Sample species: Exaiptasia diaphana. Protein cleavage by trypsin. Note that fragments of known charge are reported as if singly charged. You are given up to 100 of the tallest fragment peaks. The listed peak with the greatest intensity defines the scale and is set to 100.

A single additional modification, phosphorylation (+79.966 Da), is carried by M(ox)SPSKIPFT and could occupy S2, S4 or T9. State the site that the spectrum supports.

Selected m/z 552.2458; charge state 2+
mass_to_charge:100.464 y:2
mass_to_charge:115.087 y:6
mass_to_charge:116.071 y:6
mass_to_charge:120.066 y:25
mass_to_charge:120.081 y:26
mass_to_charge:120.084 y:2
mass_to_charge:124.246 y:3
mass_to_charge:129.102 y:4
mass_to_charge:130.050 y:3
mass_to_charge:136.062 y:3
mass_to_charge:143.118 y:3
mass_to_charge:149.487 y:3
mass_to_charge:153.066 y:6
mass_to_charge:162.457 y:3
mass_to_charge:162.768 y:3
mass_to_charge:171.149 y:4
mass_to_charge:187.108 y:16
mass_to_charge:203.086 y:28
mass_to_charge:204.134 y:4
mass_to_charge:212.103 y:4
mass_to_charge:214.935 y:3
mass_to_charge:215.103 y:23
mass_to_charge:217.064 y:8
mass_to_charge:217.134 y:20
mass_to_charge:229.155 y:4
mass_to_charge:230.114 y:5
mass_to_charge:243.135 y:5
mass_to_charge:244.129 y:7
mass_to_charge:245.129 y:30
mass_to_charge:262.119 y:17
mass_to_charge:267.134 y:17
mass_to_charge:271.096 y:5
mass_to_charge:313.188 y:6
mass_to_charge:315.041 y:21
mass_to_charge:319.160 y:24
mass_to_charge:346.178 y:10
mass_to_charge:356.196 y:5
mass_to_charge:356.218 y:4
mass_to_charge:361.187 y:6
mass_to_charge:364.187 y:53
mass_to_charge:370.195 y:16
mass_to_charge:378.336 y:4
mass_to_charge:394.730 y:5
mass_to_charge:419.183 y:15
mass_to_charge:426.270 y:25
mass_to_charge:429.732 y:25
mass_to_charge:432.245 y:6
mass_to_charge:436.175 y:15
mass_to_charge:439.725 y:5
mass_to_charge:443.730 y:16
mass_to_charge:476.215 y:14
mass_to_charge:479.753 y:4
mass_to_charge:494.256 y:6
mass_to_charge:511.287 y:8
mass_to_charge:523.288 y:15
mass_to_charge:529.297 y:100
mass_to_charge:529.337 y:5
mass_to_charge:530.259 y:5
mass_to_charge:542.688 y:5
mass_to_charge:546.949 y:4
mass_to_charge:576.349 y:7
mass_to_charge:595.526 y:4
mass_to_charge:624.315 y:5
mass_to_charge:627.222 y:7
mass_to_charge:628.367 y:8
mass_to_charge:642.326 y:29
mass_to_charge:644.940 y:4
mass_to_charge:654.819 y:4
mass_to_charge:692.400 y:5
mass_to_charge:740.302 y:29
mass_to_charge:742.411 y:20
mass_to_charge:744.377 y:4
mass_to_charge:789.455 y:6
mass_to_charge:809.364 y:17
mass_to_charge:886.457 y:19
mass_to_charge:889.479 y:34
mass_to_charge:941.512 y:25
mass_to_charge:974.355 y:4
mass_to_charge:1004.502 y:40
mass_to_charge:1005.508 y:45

Modified at S2: M(ox)S(ph)PSKIPFT. Supporting ion data: b(2) at 315.041, y(6) at 692.400 and y(7) at 789.455. Fit: S2, not S4. A modification at S2 accounts for y(1) at 120.066, y(3) at 364.187 and b(6) at 740.302, whereas one at T9 does not.

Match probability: 99%
Labelled peaks: 120.07 is y(1) | 120.08 is imm. F | 217.06 is b(2)-98 | 267.13 is y(2) | 313.19 is int(PSK) | 315.04 is b(2) | 346.18 is y(3)-18 | 364.19 is y(3) | 370.20 is b(7)-98(2+) | 419.18 is b(7)(2+) | 426.27 is int(PSKI) | 443.73 is b(8)-98(2+) | 627.22 is b(5) | 642.33 is b(6)-98 | 692.40 is y(6) | 740.30 is b(6) | 789.46 is y(7) | 886.46 is b(8)-98